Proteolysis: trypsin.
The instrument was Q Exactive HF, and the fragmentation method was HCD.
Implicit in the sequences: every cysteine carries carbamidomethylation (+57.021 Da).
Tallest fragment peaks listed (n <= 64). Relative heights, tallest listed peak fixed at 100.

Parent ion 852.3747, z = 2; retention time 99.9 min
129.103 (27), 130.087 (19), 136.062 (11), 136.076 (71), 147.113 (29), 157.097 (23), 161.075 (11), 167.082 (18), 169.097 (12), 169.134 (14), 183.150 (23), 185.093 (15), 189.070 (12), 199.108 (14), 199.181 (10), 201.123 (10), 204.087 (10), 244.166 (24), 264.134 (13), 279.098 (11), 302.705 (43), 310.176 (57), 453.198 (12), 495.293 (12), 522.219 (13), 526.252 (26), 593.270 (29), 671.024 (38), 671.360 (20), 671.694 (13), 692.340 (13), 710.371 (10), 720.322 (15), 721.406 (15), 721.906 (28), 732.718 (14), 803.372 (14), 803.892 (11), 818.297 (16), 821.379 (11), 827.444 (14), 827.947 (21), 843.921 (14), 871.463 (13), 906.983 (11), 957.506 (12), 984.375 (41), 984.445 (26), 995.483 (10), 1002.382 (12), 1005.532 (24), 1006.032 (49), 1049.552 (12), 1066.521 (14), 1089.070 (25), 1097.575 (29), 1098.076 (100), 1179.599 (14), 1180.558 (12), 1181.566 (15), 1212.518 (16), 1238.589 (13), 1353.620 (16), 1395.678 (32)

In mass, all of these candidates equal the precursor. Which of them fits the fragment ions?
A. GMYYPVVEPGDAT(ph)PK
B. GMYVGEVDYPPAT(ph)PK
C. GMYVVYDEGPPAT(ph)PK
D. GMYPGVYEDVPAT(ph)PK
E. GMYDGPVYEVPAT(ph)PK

Option: E; peptide: GMYDGPVYEVPAT(ph)PK. b and y ions matched: 3 for A, 4 for B, 4 for C, 5 for D and 8 for E.

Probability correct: 0.99
Fragment ions:
| m/z | ion |
|---|---|
| 129.10 | y1-H2O |
| 130.09 | y1-NH3 |
| 136.08 | Imm-Y |
| 147.11 | y1 |
| 161.08 | a2 |
| 189.07 | b2 |
| 244.17 | y2 |
| 495.29 | y5-H3PO4 |
| 593.27 | y5 |
| 692.34 | y6 |
| 821.38 | y7 |
| 984.45 | y8 |
| 1180.56 | y10 |
| 1181.57 | y10 isotope |